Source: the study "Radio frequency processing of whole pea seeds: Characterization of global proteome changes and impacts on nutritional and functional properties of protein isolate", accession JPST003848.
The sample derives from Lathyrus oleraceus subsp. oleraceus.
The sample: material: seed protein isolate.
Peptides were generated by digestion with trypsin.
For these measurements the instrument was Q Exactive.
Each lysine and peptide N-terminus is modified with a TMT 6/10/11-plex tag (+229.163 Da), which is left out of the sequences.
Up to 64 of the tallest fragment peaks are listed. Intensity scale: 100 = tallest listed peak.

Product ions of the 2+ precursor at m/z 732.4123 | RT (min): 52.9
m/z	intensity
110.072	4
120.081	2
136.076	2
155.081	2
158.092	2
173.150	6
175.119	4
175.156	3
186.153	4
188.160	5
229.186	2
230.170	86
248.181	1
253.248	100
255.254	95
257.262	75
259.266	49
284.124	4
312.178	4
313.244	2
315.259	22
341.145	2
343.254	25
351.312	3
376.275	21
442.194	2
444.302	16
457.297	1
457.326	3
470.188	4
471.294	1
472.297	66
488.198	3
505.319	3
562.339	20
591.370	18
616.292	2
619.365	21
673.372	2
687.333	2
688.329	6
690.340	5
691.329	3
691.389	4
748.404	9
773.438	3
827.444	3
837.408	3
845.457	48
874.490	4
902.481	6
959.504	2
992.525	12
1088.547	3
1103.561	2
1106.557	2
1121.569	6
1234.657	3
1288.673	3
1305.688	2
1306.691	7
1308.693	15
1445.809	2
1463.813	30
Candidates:
1. LEFPGEGEK (very high)
Modified residues: only the fixed ones | Molecular formula: C61[13C]8H108N12[15N]2O20 | Theoretical neutral mass: 1462.8073 Da | Error: +1.8 ppm | Share of listed intensity explained: 51% | Cleavages seen: 8 of 8 | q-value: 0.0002 | Protein: Uncharacterized protein (KIW84_058437, A0A9D4X7D9) | Residues: 159-167 | Observed mass: 1462.810 Da | Order not shown by the fragments: none
Fragment assignments: [(120.08, "F immonium"), (230.17, "cleaved tag"), (284.12, "PGE internal"), (315.26, "a1"), (341.15, "PGEG internal"), (343.25, "b1"), (376.28, "y1"), (444.30, "a2"), (470.19, "PGEGE internal"), (472.30, "b2"), (505.32, "y2"), (562.34, "y3"), (591.37, "a3"), (619.37, "b3"), (673.37, "y4-18"), (691.39, "y4"), (748.40, "y5"), (773.44, "b5"), (827.44, "y6-18"), (845.46, "y6"), (874.49, "a6"), (902.48, "b6"), (959.50, "b7"), (992.53, "y7"), (1088.55, "b8"), (1103.56, "y8-18"), (1121.57, "y8"), (1463.81, "parent")]